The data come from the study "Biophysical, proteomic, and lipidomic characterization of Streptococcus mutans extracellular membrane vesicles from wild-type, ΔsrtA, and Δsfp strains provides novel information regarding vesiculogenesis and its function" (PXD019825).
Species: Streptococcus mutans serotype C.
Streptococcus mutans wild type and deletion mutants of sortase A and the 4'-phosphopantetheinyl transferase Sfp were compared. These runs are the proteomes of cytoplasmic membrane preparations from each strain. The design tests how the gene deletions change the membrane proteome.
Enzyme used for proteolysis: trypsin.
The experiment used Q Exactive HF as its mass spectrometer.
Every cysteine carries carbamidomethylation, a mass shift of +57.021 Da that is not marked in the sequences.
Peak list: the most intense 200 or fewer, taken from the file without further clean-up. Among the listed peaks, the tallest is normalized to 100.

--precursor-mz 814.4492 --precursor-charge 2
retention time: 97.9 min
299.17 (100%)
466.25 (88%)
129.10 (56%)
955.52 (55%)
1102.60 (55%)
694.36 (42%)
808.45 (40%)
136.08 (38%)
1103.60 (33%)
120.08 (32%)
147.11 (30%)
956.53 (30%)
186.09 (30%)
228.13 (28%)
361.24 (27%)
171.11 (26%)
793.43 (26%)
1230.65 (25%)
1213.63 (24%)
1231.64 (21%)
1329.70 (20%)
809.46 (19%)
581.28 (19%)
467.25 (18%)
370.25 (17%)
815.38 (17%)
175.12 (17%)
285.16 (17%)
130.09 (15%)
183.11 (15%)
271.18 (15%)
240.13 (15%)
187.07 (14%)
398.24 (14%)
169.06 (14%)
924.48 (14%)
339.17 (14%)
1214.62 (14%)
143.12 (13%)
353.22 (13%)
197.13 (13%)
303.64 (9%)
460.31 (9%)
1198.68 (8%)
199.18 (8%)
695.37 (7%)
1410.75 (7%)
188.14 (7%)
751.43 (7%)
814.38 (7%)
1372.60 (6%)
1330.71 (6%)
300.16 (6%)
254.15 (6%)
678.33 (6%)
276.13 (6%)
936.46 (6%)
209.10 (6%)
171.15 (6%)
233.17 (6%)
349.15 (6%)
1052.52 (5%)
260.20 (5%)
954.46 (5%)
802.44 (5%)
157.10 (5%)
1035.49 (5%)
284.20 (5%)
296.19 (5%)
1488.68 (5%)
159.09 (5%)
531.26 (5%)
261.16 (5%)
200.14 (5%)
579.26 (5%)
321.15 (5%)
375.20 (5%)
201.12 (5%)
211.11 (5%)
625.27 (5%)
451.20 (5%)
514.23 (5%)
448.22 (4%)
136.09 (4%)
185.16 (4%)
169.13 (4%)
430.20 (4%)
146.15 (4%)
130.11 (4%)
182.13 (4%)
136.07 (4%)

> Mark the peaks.
m/z 147.11: y1 +K
m/z 260.20: y2 +I
m/z 361.24: y3 +T
m/z 460.31: y4 +V
m/z 751.43: y7 +GSF
m/z 808.45: y8 +G
m/z 955.52: y9 +F
m/z 1102.60: y10 +F
m/z 1230.65: y11 +Q
m/z 171.11: b2 +IG
m/z 299.17: b3 +Q
m/z 398.24: b4 +V
m/z 129.10: y1-H2O
m/z 130.09: y1-NH3
m/z 1213.63: y11-NH3
m/z 143.12: a2
m/z 271.18: a3
m/z 370.25: a4
m/z 183.11: int VT-H2O
m/z 186.09: int GQ
m/z 200.14: int QV-CO
m/z 201.12: int VT
m/z 228.13: int QV
m/z 276.13: int QF
m/z 285.16: int GQV
m/z 349.15: int FGGS
m/z 375.20: int VQF
m/z 120.08: imm(F)
m/z 130.11: y1-H2O+i
m/z 809.46: y8+i
m/z 956.53: y9+i
m/z 1103.60: y10+i
m/z 1231.64: y11+i

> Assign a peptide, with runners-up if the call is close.
- IGQVQFFGGSFVTIK - secure

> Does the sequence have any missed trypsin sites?
None present.

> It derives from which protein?
L-threonine dehydratase (ilvA, A0AAX1K1M0), residues 107 to 121.

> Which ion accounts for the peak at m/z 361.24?
The peak at m/z 361.24 comes from y3, that is, the last 3 residues (TIK), charge 1+.

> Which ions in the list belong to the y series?
y1, y2, y3, y4, y7, y8, y9, y10 and y11.